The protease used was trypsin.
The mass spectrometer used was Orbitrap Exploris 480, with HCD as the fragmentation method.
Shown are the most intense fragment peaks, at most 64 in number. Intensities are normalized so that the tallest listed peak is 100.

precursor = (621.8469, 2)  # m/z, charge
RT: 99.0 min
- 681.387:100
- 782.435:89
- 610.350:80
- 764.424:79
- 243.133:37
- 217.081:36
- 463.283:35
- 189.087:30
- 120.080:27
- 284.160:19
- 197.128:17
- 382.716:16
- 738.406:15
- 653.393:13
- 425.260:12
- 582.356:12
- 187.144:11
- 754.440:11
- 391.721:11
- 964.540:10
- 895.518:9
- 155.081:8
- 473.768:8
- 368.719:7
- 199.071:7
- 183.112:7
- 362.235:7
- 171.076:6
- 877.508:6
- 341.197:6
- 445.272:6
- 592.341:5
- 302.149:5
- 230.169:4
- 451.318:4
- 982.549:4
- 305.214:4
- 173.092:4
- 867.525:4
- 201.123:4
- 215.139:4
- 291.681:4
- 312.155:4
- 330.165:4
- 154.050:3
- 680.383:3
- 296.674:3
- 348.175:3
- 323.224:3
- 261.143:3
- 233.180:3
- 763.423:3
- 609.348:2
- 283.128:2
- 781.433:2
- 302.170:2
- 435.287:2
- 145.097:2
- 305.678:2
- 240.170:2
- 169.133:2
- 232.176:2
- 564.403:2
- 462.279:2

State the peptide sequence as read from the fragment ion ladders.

The 2+ precursor at m/z 621.8469 corresponds to a neutral mass of 1241.679 Da.

b fragments, read from the N-terminus, starting with one proton (1.007):
b1 362.235: +361.228 = G with the terminal +304.21
b2 463.283: +101.048 = T
b3 610.350: +147.067 = F
b4 681.387: +71.037 = A
b5 782.435: +101.048 = T
b6 895.518: +113.083 = L/I
b7 982.549: +87.031 = S
From the last b ion to the whole peptide (MH+, less water): 242.13 = a gap consistent with E + L/I

These steps get as far as (tmtpro)-GTFATLS<242.13>, leaving the gaps open. L is written for L/I.

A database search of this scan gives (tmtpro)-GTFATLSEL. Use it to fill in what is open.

The gap of 242.13 is EL, calculated 242.127.
Peptide mass: 1241.683 Da (calculated).

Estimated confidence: confident
What each peak is: 681.387 (b4), 782.435 (b5), 610.350 (b3), 764.424 (b5-H2O), 243.133 (y2-H2O), 217.081 (int. SE), 463.283 (b2), 189.087 (int. SE-CO), 120.080 (immonium F), 284.160 (int. TLS-H2O), 197.128 (int. TL-H2O), 653.393 (a4), 582.356 (a3), 187.144 (int. TL-CO), 754.440 (a5), 964.540 (b7-H2O), 895.518 (b6), 155.081 (int. AT-H2O), 199.071 (int. SE-H2O), 183.112 (int. LS-H2O), 362.235 (b1), 877.508 (b6-H2O), 445.272 (b2-H2O), 592.341 (b3-H2O), 982.549 (b7), 305.214 (tag ion), 173.092 (int. AT), 867.525 (a6), 201.123 (int. LS), 215.139 (int. TL), 330.165 (y3-H2O), 348.175 (y3), 261.143 (y2), 302.170 (int. TLS), 435.287 (a2), 145.097 (int. AT-CO)